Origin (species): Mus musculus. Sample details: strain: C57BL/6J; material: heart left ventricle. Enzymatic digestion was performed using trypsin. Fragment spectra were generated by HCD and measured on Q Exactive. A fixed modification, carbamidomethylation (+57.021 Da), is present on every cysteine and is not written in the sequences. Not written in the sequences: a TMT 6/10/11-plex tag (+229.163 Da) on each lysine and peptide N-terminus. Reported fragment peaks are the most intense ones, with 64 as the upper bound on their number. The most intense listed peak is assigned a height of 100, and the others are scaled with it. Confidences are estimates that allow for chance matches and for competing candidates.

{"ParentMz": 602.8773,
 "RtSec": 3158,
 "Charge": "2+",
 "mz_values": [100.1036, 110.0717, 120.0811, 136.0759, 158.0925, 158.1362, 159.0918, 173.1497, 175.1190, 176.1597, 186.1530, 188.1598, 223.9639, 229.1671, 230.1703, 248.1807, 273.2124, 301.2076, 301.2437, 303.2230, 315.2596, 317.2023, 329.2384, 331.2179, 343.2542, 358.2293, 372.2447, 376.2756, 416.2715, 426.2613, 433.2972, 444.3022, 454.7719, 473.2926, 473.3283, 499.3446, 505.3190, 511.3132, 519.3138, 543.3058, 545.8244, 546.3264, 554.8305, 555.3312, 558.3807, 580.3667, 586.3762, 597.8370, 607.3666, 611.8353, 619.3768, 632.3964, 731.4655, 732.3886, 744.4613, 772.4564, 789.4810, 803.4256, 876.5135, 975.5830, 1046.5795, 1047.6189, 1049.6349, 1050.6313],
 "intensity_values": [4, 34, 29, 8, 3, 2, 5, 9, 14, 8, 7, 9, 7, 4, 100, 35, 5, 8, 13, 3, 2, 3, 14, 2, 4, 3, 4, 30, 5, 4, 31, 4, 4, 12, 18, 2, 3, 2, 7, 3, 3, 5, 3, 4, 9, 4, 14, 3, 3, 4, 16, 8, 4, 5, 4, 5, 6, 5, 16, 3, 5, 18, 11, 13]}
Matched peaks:
- 159.0918: imm(W)
- 230.1703: intact tag
- 301.2437: a1
- 329.2384: b1
- 376.2756: y1
- 416.2715: b2
- 433.2972: y2
- 473.2926: b3
- 558.3807: a4
- 586.3762: b4
- 619.3768: y3
- 744.4613: a5
- 772.4564: b5
- 789.4810: y5
- 876.5135: y6
Peptide matches:
* VSGLWGK | very strong, 99%
Chemical formula: C51[13C]8H95N11[15N]2O13 | Theoretical neutral mass: 1203.7381 Da | Error: +1.6 ppm | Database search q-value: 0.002 | Measured neutral mass: 1203.740 Da | Cleavage: one end was not made by the enzyme | Order not fixed by the main ion series: none